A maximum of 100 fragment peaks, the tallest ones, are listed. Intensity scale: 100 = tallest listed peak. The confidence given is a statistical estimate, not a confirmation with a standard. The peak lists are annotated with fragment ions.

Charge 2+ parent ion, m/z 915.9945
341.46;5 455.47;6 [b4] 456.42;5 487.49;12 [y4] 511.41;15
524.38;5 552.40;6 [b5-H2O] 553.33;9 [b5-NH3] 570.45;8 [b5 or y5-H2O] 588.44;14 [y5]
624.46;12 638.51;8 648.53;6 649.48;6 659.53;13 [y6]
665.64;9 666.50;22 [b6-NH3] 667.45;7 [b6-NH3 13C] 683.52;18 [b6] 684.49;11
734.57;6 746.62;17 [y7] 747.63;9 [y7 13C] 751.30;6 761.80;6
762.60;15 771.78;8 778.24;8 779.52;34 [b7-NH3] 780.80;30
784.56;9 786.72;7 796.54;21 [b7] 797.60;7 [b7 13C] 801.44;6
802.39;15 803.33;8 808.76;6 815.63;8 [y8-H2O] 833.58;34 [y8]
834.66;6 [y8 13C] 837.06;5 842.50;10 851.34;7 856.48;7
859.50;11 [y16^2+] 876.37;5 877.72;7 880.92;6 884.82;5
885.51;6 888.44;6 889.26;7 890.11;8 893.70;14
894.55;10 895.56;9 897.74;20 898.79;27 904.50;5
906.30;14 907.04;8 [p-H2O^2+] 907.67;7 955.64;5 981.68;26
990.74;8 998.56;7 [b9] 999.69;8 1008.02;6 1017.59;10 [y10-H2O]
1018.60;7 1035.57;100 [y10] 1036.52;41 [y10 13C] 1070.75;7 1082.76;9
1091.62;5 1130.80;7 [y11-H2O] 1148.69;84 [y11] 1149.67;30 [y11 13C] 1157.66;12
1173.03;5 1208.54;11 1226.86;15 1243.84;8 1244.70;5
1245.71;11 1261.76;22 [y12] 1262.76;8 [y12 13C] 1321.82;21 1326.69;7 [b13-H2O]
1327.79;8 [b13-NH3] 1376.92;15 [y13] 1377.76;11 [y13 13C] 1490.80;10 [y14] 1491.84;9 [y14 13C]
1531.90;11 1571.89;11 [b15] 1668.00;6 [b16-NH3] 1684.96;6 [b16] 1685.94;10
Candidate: LNLNDLLDSSSATNILK
Estimated probability: 99%
PTMs: none
Chemical formula: C78H135N21O29
Calculated mass: 1829.9735 Da
Mass error: +0.5 ppm
Intensity explained: 53%
Bond coverage: 13 of 16
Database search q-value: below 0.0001
Observed mass: 1829.974 Da
Residues whose order the peaks leave open: N2-L3, D8-S9, N14-I15

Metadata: The study's record names Bathymodiolus thermophilus and Bathymodiolus azoricus. Recorded for this sample: material: gill tissue. The peptides come from proteins digested with trypsin. The fragment scans are low resolution (about ±0.5 m/z).